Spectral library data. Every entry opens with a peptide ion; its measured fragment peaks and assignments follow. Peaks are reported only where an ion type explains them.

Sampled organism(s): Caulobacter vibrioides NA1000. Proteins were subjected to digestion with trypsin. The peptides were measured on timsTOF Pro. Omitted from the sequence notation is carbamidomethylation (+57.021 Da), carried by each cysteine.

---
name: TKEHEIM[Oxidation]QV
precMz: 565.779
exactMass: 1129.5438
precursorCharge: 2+
x: [1013.464, 885.409, 738.373, 625.294, 617.290, 498.234, 496.249, 393.186, 228.134]
y: [100, 20, 39, 15, 10, 10, 22, 10, 13]
ion: ["b8", "b7", "b6", "b5", "y5-H2O", "b8-H2O²⁺", "b4", "y3", "y2-H2O"]
Certainty: 0.99